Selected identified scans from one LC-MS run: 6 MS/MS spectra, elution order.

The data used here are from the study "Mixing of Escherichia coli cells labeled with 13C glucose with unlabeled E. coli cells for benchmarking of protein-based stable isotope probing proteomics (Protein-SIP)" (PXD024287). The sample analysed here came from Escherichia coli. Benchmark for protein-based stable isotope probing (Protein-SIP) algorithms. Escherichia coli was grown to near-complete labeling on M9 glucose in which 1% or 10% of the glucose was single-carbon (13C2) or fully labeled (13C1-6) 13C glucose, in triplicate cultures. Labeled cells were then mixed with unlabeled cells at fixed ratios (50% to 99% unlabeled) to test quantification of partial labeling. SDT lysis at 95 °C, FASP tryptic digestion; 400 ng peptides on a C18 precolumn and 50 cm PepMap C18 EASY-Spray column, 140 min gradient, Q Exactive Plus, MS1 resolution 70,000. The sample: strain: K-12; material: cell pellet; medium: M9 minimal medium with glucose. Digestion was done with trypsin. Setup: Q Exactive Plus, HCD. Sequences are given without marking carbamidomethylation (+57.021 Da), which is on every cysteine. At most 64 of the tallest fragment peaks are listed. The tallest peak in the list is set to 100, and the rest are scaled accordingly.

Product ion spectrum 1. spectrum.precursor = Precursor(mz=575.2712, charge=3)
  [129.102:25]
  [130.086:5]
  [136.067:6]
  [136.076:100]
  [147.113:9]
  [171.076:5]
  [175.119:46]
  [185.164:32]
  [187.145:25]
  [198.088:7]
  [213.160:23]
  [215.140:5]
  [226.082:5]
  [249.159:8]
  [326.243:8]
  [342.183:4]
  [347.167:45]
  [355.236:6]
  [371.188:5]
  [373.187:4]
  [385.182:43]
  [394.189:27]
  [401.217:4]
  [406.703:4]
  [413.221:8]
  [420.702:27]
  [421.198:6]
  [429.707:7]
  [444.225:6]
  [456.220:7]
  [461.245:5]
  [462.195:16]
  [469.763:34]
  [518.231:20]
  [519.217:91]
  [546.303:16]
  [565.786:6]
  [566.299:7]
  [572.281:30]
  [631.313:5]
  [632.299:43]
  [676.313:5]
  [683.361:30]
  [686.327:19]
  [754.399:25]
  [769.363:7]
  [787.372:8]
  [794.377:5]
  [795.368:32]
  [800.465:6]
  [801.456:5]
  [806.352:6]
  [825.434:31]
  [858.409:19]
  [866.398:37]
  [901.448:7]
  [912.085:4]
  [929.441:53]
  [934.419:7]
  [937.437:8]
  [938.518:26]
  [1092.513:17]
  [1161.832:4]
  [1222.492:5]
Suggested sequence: QFQPM(ox)FAAGMHRMR
Reliability: fairly high
Other contenders: nothing close
Molecular formula: C74H114N24O18S3
Calculated monoisotopic mass: 1722.7905 Da
Bonds covered: 4 of 13
Taxon: Escherichia coli
Interpreted peaks:
  [129.102:25] [?]
  [130.086:5] [?]
  [136.067:6] [?]
  [136.076:100] [?]
  [147.113:9] [?]
  [171.076:5] [?]
  [175.119:46] [y1]
  [185.164:32] [?]
  [187.145:25] [?]
  [198.088:7] [?]
  [213.160:23] [?]
  [215.140:5] [?]
  [226.082:5] [?]
  [249.159:8] [?]
  [326.243:8] [?]
  [342.183:4] [?]
  [347.167:45] [?]
  [355.236:6] [?]
  [371.188:5] [?]
  [373.187:4] [?]
  [385.182:43] [?]
  [394.189:27] [y6^2]
  [401.217:4] [?]
  [406.703:4] [?]
  [413.221:8] [?]
  [420.702:27] [?]
  [421.198:6] [y7-NH3^2]
  [429.707:7] [y7^2]
  [444.225:6] [?]
  [456.220:7] [?]
  [461.245:5] [?]
  [462.195:16] [?]
  [469.763:34] [?]
  [518.231:20] [?]
  [519.217:91] [?]
  [546.303:16] [?]
  [565.786:6] [?]
  [566.299:7] [?]
  [572.281:30] [?]
  [631.313:5] [?]
  [632.299:43] [?]
  [676.313:5] [?]
  [683.361:30] [?]
  [686.327:19] [?]
  [754.399:25] [?]
  [769.363:7] [?]
  [787.372:8] [y6]
  [794.377:5] [?]
  [795.368:32] [?]
  [800.465:6] [?]
  [801.456:5] [?]
  [806.352:6] [?]
  [825.434:31] [?]
  [858.409:19] [y7]
  [866.398:37] [b7]
  [901.448:7] [?]
  [912.085:4] [?]
  [929.441:53] [y8]
  [934.419:7] [?]
  [937.437:8] [b8]
  [938.518:26] [?]
  [1092.513:17] [?]
  [1161.832:4] [?]
  [1222.492:5] [?]

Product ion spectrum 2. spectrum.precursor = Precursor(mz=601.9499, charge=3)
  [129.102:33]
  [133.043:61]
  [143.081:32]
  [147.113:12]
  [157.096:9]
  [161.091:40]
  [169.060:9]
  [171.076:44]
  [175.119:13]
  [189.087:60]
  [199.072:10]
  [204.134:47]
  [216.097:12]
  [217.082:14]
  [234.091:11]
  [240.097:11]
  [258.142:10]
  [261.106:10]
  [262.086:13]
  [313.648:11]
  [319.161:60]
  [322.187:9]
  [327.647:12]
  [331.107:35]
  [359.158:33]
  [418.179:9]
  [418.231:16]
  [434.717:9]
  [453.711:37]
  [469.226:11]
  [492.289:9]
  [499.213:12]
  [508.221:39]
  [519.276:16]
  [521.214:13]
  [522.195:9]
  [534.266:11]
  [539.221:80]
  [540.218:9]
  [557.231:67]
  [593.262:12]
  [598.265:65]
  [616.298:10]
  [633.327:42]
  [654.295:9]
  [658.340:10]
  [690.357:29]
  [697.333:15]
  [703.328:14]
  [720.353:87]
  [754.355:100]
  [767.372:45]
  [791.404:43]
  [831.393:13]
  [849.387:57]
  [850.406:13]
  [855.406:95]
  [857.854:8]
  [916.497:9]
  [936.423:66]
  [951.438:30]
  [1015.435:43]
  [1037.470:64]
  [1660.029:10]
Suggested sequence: NPGNSSPITSESNTVDGK
Reliability: high
Other contenders: nothing close
Molecular formula: C72H118N22O32
Calculated monoisotopic mass: 1802.8282 Da
Bonds covered: 12 of 17
Taxon: Escherichia coli
Interpreted peaks:
  [129.102:33] [y1-H2O]
  [133.043:61] [?]
  [143.081:32] [?]
  [147.113:12] [y1]
  [157.096:9] [?]
  [161.091:40] [?]
  [169.060:9] [?]
  [171.076:44] [?]
  [175.119:13] [?]
  [189.087:60] [?]
  [199.072:10] [?]
  [204.134:47] [y2]
  [216.097:12] [?]
  [217.082:14] [?]
  [234.091:11] [?]
  [240.097:11] [?]
  [258.142:10] [?]
  [261.106:10] [?]
  [262.086:13] [?]
  [313.648:11] [?]
  [319.161:60] [y3]
  [322.187:9] [?]
  [327.647:12] [?]
  [331.107:35] [?]
  [359.158:33] [?]
  [418.179:9] [?]
  [418.231:16] [y4]
  [434.717:9] [?]
  [453.711:37] [?]
  [469.226:11] [?]
  [492.289:9] [?]
  [499.213:12] [?]
  [508.221:39] [?]
  [519.276:16] [y5]
  [521.214:13] [?]
  [522.195:9] [?]
  [534.266:11] [?]
  [539.221:80] [b6-H2O]
  [540.218:9] [?]
  [557.231:67] [b6]
  [593.262:12] [?]
  [598.265:65] [?]
  [616.298:10] [y6-NH3]
  [633.327:42] [y6]
  [654.295:9] [b7]
  [658.340:10] [?]
  [690.357:29] [?]
  [697.333:15] [?]
  [703.328:14] [y7-NH3]
  [720.353:87] [y7]
  [754.355:100] [?]
  [767.372:45] [b8]
  [791.404:43] [?]
  [831.393:13] [y8-H2O]
  [849.387:57] [y8]
  [850.406:13] [b9-H2O]
  [855.406:95] [?]
  [857.854:8] [?]
  [916.497:9] [?]
  [936.423:66] [y9]
  [951.438:30] [?]
  [1015.435:43] [?]
  [1037.470:64] [y10]
  [1660.029:10] [?]
Apparently also in the isolation window: STCTGVEM(ox)FR (2+, m/z 602.26): y1 at 175.119 | b2 at 189.087 | y2 at 322.187 | y3 at 469.226 | y4 at 598.265 | y5 at 697.333 | y6 at 754.355 | y7 at 855.406 | y8 at 1015.435

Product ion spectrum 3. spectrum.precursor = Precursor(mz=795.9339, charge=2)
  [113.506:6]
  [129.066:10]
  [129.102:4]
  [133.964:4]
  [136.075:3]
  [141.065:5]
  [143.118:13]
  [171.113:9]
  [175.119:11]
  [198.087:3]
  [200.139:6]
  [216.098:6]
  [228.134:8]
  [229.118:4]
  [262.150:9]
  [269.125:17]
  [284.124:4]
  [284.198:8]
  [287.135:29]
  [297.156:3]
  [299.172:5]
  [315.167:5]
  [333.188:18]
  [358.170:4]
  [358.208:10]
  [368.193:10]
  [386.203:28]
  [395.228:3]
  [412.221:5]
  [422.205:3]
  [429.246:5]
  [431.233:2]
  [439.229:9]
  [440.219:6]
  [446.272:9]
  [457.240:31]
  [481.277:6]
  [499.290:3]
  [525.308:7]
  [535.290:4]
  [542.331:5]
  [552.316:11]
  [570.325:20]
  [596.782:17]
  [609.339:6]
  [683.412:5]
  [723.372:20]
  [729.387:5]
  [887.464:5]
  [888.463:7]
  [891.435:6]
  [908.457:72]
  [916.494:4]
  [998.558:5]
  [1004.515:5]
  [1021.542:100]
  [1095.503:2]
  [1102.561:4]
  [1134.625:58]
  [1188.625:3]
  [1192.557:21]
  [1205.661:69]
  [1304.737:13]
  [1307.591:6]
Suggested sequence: ASQVAILNANYIASR
Reliability: high
Other contenders: nothing close
Molecular formula: C69H115N21O22
Calculated monoisotopic mass: 1589.8526 Da
Bonds covered: 11 of 14
Taxon: Escherichia coli
Interpreted peaks:
  [113.506:6] [?]
  [129.066:10] [?]
  [129.102:4] [?]
  [133.964:4] [?]
  [136.075:3] [immonium Y]
  [141.065:5] [b2-H2O]
  [143.118:13] [?]
  [171.113:9] [?]
  [175.119:11] [y1]
  [198.087:3] [int SQ-H2O]
  [200.139:6] [int QV-CO]
  [216.098:6] [int SQ]
  [228.134:8] [int QV]
  [229.118:4] [?]
  [262.150:9] [y2]
  [269.125:17] [b3-H2O]
  [284.124:4] [?]
  [284.198:8] [?]
  [287.135:29] [b3]
  [297.156:3] [int SQV-H2O]
  [299.172:5] [int QVA]
  [315.167:5] [int SQV]
  [333.188:18] [y3]
  [358.170:4] [?]
  [358.208:10] [a4]
  [368.193:10] [b4-H2O]
  [386.203:28] [b4]
  [395.228:3] [?]
  [412.221:5] [?]
  [422.205:3] [?]
  [429.246:5] [y4-NH3]
  [431.233:2] [?]
  [439.229:9] [b5-H2O]
  [440.219:6] [b5-NH3]
  [446.272:9] [y4]
  [457.240:31] [b5]
  [481.277:6] [?]
  [499.290:3] [?]
  [525.308:7] [?]
  [535.290:4] [?]
  [542.331:5] [a6]
  [552.316:11] [b6-H2O]
  [570.325:20] [b6]
  [596.782:17] [?]
  [609.339:6] [y5]
  [683.412:5] [b7]
  [723.372:20] [y6]
  [729.387:5] [?]
  [887.464:5] [?]
  [888.463:7] [?]
  [891.435:6] [y8-NH3]
  [908.457:72] [y8]
  [916.494:4] [?]
  [998.558:5] [?]
  [1004.515:5] [y9-NH3]
  [1021.542:100] [y9]
  [1095.503:2] [?]
  [1102.561:4] [?]
  [1134.625:58] [y10]
  [1188.625:3] [y11-NH3]
  [1192.557:21] [?]
  [1205.661:69] [y11]
  [1304.737:13] [y12]
  [1307.591:6] [?]
Apparently also in the isolation window: GLIDPGESVYEAANR (2+, m/z 795.89): b2 at 171.113 | b3 at 284.198 | y4 at 431.233 | y10 at 1095.503 | y11 at 1192.557 | y12 at 1307.591

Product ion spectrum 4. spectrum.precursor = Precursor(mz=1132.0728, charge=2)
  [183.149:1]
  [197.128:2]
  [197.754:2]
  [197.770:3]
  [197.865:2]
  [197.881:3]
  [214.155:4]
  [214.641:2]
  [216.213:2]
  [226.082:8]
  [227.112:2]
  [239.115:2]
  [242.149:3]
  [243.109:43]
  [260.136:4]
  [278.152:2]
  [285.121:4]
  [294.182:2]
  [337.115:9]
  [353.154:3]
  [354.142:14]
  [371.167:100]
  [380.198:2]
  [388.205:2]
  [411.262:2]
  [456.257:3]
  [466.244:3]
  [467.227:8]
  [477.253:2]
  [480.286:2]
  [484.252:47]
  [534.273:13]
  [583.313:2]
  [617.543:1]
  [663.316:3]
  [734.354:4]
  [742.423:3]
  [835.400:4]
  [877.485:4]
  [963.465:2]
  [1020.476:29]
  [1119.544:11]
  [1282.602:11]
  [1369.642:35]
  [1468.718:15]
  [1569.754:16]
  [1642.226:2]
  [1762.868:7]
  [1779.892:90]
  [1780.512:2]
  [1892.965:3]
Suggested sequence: NQQLPLTVSYVGQTAEGAQMK
Reliability: high
Other contenders: nothing close
Molecular formula: C97H159N27O33S
Calculated monoisotopic mass: 2262.1314 Da
Bonds covered: 16 of 20
Taxon: Escherichia coli
Interpreted peaks:
  [183.149:1] [?]
  [197.128:2] [?]
  [197.754:2] [?]
  [197.770:3] [?]
  [197.865:2] [?]
  [197.881:3] [?]
  [214.155:4] [int QL-CO]
  [214.641:2] [?]
  [216.213:2] [?]
  [226.082:8] [b2-NH3]
  [227.112:2] [?]
  [239.115:2] [?]
  [242.149:3] [int QL]
  [243.109:43] [b2]
  [260.136:4] [?]
  [278.152:2] [y2]
  [285.121:4] [?]
  [294.182:2] [?]
  [337.115:9] [?]
  [353.154:3] [b3-H2O]
  [354.142:14] [b3-NH3]
  [371.167:100] [b3]
  [380.198:2] [?]
  [388.205:2] [?]
  [411.262:2] [int PLTV]
  [456.257:3] [a4]
  [466.244:3] [b4-H2O]
  [467.227:8] [b4-NH3]
  [477.253:2] [y4]
  [480.286:2] [?]
  [484.252:47] [b4]
  [534.273:13] [y5]
  [583.313:2] [?]
  [617.543:1] [?]
  [663.316:3] [y6]
  [734.354:4] [y7]
  [742.423:3] [?]
  [835.400:4] [y8]
  [877.485:4] [b8-NH3]
  [963.465:2] [y9]
  [1020.476:29] [y10]
  [1119.544:11] [y11]
  [1282.602:11] [y12]
  [1369.642:35] [y13]
  [1468.718:15] [y14]
  [1569.754:16] [y15]
  [1642.226:2] [?]
  [1762.868:7] [y17-NH3]
  [1779.892:90] [y17]
  [1780.512:2] [?]
  [1892.965:3] [y18]

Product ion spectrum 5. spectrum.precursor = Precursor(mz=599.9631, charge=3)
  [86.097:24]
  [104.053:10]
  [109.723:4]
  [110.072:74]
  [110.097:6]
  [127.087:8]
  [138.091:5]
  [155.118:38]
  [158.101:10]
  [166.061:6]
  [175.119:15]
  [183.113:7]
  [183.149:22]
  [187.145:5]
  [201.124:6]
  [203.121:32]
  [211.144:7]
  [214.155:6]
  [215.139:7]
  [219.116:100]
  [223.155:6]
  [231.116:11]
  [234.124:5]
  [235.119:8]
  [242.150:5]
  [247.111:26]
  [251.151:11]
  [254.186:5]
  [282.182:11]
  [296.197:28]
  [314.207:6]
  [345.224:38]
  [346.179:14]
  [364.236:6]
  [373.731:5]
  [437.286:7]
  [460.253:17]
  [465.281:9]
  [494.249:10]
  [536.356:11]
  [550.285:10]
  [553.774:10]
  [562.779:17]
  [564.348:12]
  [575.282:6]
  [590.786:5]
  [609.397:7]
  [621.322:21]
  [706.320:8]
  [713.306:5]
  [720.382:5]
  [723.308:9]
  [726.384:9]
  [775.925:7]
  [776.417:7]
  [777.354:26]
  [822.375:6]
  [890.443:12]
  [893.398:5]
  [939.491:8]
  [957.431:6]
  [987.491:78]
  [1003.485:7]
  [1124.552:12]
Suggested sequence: GDAAHEAAVAANVAMLMR
Reliability: fairly high
Other contenders: nothing close
Molecular formula: C74H124N24O24S2
Calculated monoisotopic mass: 1796.8662 Da
Bonds covered: 5 of 17
Taxon: Escherichia coli
Interpreted peaks:
  [86.097:24] [immonium L/I]
  [104.053:10] [immonium M]
  [109.723:4] [?]
  [110.072:74] [immonium H]
  [110.097:6] [?]
  [127.087:8] [?]
  [138.091:5] [?]
  [155.118:38] [?]
  [158.101:10] [?]
  [166.061:6] [?]
  [175.119:15] [y1]
  [183.113:7] [?]
  [183.149:22] [?]
  [187.145:5] [?]
  [201.124:6] [?]
  [203.121:32] [?]
  [211.144:7] [?]
  [214.155:6] [?]
  [215.139:7] [?]
  [219.116:100] [?]
  [223.155:6] [?]
  [231.116:11] [?]
  [234.124:5] [?]
  [235.119:8] [?]
  [242.150:5] [?]
  [247.111:26] [?]
  [251.151:11] [?]
  [254.186:5] [?]
  [282.182:11] [?]
  [296.197:28] [?]
  [314.207:6] [?]
  [345.224:38] [?]
  [346.179:14] [?]
  [364.236:6] [?]
  [373.731:5] [?]
  [437.286:7] [?]
  [460.253:17] [?]
  [465.281:9] [?]
  [494.249:10] [?]
  [536.356:11] [?]
  [550.285:10] [y4]
  [553.774:10] [?]
  [562.779:17] [?]
  [564.348:12] [?]
  [575.282:6] [?]
  [590.786:5] [?]
  [609.397:7] [?]
  [621.322:21] [y5]
  [706.320:8] [?]
  [713.306:5] [?]
  [720.382:5] [?]
  [723.308:9] [b8]
  [726.384:9] [?]
  [775.925:7] [?]
  [776.417:7] [?]
  [777.354:26] [?]
  [822.375:6] [b9]
  [890.443:12] [?]
  [893.398:5] [?]
  [939.491:8] [?]
  [957.431:6] [?]
  [987.491:78] [?]
  [1003.485:7] [?]
  [1124.552:12] [?]
Apparently also in the isolation window: M(ox)VVTLIHPIAMDDGLR (3+, m/z 599.65): b2 at 247.111 | y3 at 345.224 | b3 at 346.179 | y4 at 460.253 | y5 at 575.282 | y6 at 706.320 | y7 at 777.354 | y8 at 890.443 | y9 at 987.491 | y10 at 1124.552

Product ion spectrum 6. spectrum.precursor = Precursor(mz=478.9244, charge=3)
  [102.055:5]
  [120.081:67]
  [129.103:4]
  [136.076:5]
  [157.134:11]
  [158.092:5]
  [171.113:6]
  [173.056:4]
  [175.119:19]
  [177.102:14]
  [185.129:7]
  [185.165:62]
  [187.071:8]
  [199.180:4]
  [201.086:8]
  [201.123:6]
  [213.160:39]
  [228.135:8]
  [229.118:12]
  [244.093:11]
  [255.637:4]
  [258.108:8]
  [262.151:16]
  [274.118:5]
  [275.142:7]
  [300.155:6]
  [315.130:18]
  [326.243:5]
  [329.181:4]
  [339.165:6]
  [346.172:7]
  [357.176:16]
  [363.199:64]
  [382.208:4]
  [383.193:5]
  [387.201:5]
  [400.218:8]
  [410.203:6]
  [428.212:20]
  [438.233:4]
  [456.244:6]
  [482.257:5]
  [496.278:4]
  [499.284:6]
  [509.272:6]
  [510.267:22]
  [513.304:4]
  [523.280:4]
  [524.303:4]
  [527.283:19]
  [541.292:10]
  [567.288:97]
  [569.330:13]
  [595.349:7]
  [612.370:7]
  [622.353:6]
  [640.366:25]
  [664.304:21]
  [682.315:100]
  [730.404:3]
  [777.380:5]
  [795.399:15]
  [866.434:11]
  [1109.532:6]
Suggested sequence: IVLGGEALDGFTSR
Reliability: high
Other contenders: nothing close
Molecular formula: C63H103N17O21
Calculated monoisotopic mass: 1433.7514 Da
Bonds covered: 10 of 13
Taxon: Escherichia coli
Interpreted peaks:
  [102.055:5] [immonium E]
  [120.081:67] [immonium F]
  [129.103:4] [?]
  [136.076:5] [?]
  [157.134:11] [int AL-CO]
  [158.092:5] [y1-NH3]
  [171.113:6] [int LG]
  [173.056:4] [int DG]
  [175.119:19] [y1]
  [177.102:14] [?]
  [185.129:7] [int AL]
  [185.165:62] [a2]
  [187.071:8] [int GE]
  [199.180:4] [?]
  [201.086:8] [int EA]
  [201.123:6] [int LD-CO]
  [213.160:39] [b2]
  [228.135:8] [int LGG]
  [229.118:12] [int LD]
  [244.093:11] [int GGE]
  [255.637:4] [y4^2]
  [258.108:8] [int GEA]
  [262.151:16] [y2]
  [274.118:5] [?]
  [275.142:7] [y5-H2O^2]
  [300.155:6] [int ALD]
  [315.130:18] [int GGEA]
  [326.243:5] [b3]
  [329.181:4] [?]
  [339.165:6] [?]
  [346.172:7] [y3-NH3]
  [357.176:16] [int LGGE]
  [363.199:64] [y3]
  [382.208:4] [?]
  [383.193:5] [?]
  [387.201:5] [?]
  [400.218:8] [?]
  [410.203:6] [?]
  [428.212:20] [?]
  [438.233:4] [?]
  [456.244:6] [?]
  [482.257:5] [?]
  [496.278:4] [?]
  [499.284:6] [?]
  [509.272:6] [?]
  [510.267:22] [y4]
  [513.304:4] [?]
  [523.280:4] [?]
  [524.303:4] [?]
  [527.283:19] [?]
  [541.292:10] [?]
  [567.288:97] [y5]
  [569.330:13] [b6]
  [595.349:7] [?]
  [612.370:7] [a7]
  [622.353:6] [b7-H2O]
  [640.366:25] [b7]
  [664.304:21] [y6-H2O]
  [682.315:100] [y6]
  [730.404:3] [?]
  [777.380:5] [?]
  [795.399:15] [y7]
  [866.434:11] [y8]
  [1109.532:6] [y11]